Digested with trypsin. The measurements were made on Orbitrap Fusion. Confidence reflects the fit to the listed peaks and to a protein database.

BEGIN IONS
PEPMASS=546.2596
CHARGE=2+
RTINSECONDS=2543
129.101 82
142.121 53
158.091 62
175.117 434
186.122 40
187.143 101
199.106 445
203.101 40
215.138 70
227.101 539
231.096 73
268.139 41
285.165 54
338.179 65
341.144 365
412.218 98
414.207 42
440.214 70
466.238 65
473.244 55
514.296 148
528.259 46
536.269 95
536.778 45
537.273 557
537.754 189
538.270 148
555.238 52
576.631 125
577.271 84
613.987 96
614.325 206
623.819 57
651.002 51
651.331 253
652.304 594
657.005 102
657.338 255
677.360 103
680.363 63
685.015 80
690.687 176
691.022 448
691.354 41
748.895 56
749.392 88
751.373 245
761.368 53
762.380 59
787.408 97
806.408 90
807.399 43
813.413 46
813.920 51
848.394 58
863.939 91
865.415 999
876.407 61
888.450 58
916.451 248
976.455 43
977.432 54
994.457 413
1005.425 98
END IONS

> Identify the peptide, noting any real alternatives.
PENVDAQYR (99%)

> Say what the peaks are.
865.415 y7
652.304 y5
537.273 y4
227.101 b2
199.106 a2
175.117 y1
994.457 y8
341.144 b3
751.373 y6
537.754 precursor-NH3²⁺
412.218 a4
440.214 b4
466.238 y3
338.179 y2
158.091 y1-NH3
848.394 y7-NH3
977.432 y8-NH3
555.238 b5
976.455 y8-H2O

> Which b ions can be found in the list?
b2, b3, b4 and b5.